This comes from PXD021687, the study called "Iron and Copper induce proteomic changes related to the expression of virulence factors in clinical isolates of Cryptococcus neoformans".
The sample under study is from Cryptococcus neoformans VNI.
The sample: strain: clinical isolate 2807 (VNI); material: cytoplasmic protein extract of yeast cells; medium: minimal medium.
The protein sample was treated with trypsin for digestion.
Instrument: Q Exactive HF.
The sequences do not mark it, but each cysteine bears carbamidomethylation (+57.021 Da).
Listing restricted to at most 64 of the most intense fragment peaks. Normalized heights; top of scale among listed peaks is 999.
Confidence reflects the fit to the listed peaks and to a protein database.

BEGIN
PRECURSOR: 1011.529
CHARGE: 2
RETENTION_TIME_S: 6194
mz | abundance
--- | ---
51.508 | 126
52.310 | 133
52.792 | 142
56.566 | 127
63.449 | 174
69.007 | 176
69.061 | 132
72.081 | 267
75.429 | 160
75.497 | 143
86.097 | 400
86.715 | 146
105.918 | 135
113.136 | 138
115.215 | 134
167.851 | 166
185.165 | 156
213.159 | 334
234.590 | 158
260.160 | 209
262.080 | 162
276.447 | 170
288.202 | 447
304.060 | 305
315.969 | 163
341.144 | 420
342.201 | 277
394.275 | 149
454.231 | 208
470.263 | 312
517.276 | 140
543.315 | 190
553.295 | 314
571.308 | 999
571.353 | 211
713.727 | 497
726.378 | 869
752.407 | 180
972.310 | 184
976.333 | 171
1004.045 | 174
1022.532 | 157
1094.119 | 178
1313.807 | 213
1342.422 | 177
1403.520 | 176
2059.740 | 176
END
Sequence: LVEQTPPGEINDVINDIR (strong, 90%)
Modifications: none; Formula: C87H144N24O31; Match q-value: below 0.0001; Source protein: F-actin capping protein (CNAG_03967, J9VGG0); Protein's organism: Cryptococcus neoformans; Precursor neutral mass: 2021.043 Da
Peak assignments: 72.081 is Imm-V, 86.097 is Imm-L/I, 185.165 is a2, 213.159 is b2, 288.202 is y2, 342.201 is b3, 470.263 is b4, 517.276 is y4, 543.315 is a5, 553.295 is b5-H2O, 571.308 is b5, 726.378 is y13^2